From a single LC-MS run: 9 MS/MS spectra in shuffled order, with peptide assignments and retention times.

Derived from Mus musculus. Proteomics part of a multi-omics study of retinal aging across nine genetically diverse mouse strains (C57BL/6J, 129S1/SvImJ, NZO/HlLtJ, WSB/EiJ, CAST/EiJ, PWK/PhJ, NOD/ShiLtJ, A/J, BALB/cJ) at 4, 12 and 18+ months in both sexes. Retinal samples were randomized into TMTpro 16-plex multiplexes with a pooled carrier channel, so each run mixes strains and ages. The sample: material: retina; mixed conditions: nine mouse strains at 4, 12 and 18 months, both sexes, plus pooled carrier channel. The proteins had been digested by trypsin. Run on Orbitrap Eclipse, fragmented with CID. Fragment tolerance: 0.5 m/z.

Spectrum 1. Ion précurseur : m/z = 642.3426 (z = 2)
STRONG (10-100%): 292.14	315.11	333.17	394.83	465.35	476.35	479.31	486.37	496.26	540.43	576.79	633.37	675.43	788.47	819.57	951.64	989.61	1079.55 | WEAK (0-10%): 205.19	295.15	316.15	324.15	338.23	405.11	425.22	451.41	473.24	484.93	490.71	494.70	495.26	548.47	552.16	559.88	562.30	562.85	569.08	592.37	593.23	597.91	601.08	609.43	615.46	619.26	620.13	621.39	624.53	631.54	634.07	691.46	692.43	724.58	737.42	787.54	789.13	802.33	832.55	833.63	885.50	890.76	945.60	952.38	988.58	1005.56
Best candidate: (+304.21)-C(+57.02)PLLYQW [0.99]
Peak identities: 205.19 y1, 333.17 y2, 496.26 y3, 609.43 y4, 819.57 y6, 465.35 b1, 562.30 b2, 675.43 b3, 788.47 b4, 951.64 b5, 1079.55 b6, 315.11 y2-H2O, 479.31 y3-NH3, 592.37 y4-NH3, 633.37 parent-H2O 2+
Elution time: 121.2 minutes

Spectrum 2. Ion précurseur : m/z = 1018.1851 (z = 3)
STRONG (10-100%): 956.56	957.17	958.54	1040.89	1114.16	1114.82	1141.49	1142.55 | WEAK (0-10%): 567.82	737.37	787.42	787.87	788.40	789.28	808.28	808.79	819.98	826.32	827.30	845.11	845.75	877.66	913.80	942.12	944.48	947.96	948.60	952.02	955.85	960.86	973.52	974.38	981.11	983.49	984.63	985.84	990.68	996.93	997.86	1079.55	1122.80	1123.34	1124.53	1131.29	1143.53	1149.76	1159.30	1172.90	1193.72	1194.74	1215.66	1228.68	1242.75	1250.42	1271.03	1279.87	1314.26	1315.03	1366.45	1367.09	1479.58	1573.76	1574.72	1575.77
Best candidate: (+304.21)-GDFLASLENDIK(+304.21)PAFGTNQEDY [0.99]
Peak identities: 826.32 y7, 973.52 y8, 1141.49 y10, 1573.76 y11, 787.42 y11 2+, 958.54 y14 2+, 737.37 b4, 1479.58 b11, 956.56 b12 2+, 1040.89 b14 2+, 1250.42 b18 2+, 990.68 b7-H2O, 1114.16 b15 2+ or y17-H2O 2+, 827.30 y7 isotope, 1142.55 y10 isotope, 1574.72 y11 isotope
Elution time: 136.9 minutes

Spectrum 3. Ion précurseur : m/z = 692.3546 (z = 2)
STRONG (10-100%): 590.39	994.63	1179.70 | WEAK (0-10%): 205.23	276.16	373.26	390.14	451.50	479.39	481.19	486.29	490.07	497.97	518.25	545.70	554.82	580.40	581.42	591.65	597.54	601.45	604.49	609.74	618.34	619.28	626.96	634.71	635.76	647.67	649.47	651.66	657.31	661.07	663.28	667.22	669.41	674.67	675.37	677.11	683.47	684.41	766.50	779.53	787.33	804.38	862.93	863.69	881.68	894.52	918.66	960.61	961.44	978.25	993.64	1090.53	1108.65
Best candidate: (+304.21)-FQWDLNAW [0.99]
Peak identities: 205.23 y1, 276.16 y2, 390.14 y3, 618.34 y5, 580.40 b2, 766.50 b3, 881.68 b4, 994.63 b5, 1108.65 b6, 1179.70 b7, 601.45 y5-NH3, 683.47 parent-H2O 2+, 619.28 y5 isotope
Elution time: 139.7 minutes

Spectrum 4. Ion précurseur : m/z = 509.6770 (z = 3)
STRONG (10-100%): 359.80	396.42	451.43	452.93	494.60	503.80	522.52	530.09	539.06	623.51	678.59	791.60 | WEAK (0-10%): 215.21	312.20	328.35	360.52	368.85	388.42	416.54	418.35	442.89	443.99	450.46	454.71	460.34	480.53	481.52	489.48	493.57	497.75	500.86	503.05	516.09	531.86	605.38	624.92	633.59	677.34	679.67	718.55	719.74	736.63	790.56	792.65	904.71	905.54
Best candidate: (+304.21)-LLFILTAK(+304.21) [0.99]
Peak identities: 451.43 y1, 522.52 y2, 623.51 y3, 312.20 y3 2+, 736.63 y4, 368.85 y4 2+, 418.35 b1, 678.59 b3, 791.60 b4, 396.42 b4 2+, 904.71 b5, 452.93 b5 2+, 539.06 b7 2+, 718.55 y4-H2O, 359.80 y4-H2O 2+, 416.54 y5-H2O 2+, 443.99 b5-H2O 2+, 494.60 b6-H2O 2+, 530.09 b7-H2O 2+, 679.67 b3 isotope, 719.74 y4-H2O isotope, 792.65 b4 isotope, 905.54 b5 isotope
Elution time: 130.3 minutes

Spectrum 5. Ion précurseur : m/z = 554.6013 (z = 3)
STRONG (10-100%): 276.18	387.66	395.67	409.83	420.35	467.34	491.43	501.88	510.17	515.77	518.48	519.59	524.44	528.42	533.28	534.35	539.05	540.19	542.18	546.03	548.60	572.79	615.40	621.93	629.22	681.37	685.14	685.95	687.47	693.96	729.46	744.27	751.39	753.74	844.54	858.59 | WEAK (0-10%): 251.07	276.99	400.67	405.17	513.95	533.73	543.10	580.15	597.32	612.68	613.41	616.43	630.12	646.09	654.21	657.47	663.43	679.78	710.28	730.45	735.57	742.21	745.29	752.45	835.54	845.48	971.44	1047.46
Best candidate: (+304.21)-DC(+57.02)THDNPLETR [0.99]
Peak identities: 276.18 y2, 405.17 y3, 518.48 y4, 615.40 y5, 729.46 y6, 844.54 y7, 491.43 y8 2+, 542.18 y9 2+, 621.93 y10 2+, 420.35 b1, 681.37 b3, 409.83 b4 2+, 467.34 b5 2+, 1047.46 b6, 524.44 b6 2+, 572.79 b7 2+, 629.22 b8 2+, 693.96 b9 2+, 744.27 b10 2+, 663.43 b3-H2O, 735.57 b10-H2O 2+, 616.43 y5 isotope, 730.45 y6 isotope, 845.48 y7 isotope
Elution time: 38.5 minutes

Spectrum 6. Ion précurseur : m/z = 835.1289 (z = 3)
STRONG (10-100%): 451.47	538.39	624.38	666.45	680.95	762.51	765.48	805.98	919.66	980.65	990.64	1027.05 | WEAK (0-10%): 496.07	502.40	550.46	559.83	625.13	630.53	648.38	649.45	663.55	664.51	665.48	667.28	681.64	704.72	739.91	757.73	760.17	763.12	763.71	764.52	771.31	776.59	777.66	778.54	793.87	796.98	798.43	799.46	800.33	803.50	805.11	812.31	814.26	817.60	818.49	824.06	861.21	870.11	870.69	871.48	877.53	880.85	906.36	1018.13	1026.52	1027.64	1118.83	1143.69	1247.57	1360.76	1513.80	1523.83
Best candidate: (+304.21)-MAEQIIQEIYSQVQSK(+304.21) [0.99]
Peak identities: 451.47 y1, 538.39 y2, 666.45 y3, 765.48 y4, 980.65 y6, 1143.69 y7, 1513.80 y10, 870.69 y12 2+, 764.52 b4, 877.53 b5, 990.64 b6, 624.38 b8 2+, 1360.76 b9, 680.95 b9 2+, 1523.83 b10, 762.51 b10 2+, 805.98 b11 2+, 870.11 b12 2+, 919.66 b13 2+, 1027.05 b15 2+, 649.45 y3-NH3, 796.98 b11-H2O 2+, 1018.13 b15-H2O 2+, 667.28 y3 isotope
Elution time: 145.0 minutes

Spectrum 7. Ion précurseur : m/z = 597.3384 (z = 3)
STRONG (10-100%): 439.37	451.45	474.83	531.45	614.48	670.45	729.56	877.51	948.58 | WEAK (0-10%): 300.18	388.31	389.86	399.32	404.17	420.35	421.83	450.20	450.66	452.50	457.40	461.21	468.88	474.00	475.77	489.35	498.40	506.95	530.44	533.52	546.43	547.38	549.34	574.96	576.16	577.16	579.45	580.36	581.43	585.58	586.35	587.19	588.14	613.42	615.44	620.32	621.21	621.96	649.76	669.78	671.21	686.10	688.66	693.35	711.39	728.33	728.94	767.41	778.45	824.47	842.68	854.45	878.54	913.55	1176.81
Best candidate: (+304.21)-AIC(+57.02)EVALDYK(+304.21) [0.99]
Peak identities: 451.45 y1, 614.48 y2, 729.56 y3, 842.68 y4, 421.83 y4 2+, 913.55 y5, 457.40 y5 2+, 489.35 b2, 778.45 b4, 877.51 b5, 439.37 b5 2+, 948.58 b6, 474.83 b6 2+, 531.45 b7 2+, 1176.81 b8, 670.45 b9 2+, 711.39 y3-H2O, 824.47 y4-H2O, 452.50 y1 isotope, 615.44 y2 isotope, 878.54 b5 isotope
Elution time: 89.4 minutes

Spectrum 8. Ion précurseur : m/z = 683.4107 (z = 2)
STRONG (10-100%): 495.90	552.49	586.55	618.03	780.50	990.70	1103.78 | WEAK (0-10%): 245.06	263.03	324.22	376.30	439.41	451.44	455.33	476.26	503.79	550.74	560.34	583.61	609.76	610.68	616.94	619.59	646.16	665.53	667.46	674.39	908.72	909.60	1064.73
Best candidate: (+304.21)-TFNLPLLML [0.99]
Peak identities: 263.03 y2, 376.30 y3, 586.55 y5, 667.46 b3, 780.50 b4, 990.70 b6, 1103.78 b7, 674.39 parent-H2O 2+
Elution time: 153.3 minutes

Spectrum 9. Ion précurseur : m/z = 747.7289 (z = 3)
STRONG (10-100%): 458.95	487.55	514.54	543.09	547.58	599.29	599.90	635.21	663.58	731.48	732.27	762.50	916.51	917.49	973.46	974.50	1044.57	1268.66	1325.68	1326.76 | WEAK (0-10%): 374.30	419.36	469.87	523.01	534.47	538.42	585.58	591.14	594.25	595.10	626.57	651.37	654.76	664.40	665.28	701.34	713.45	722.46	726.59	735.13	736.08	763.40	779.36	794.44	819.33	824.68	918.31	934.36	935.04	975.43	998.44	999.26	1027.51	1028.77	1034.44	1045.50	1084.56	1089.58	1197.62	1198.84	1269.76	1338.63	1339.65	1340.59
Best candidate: (+304.21)-NQPSPQAGLAGPGPAGYGAAR [0.99]
Peak identities: 374.30 y4, 594.25 y6, 762.50 y8, 819.33 y9, 916.51 y10, 458.95 y10 2+, 973.46 y11, 487.55 y11 2+, 1044.57 y12, 523.01 y12 2+, 419.36 b1, 547.58 b2, 731.48 b4, 1084.56 b8, 543.09 b8 2+, 1268.66 b10, 635.21 b10 2+, 1325.68 b11, 663.58 b11 2+, 824.68 b15 2+, 1034.44 b20 2+, 713.45 b4-H2O, 514.54 b7 2+ or y12-NH3 2+, 763.40 y8 isotope, 917.49 y10 isotope, 974.50 y11 isotope, 1045.50 y12 isotope, 1269.76 b10 isotope, 1326.76 b11 isotope
Elution time: 59.1 minutes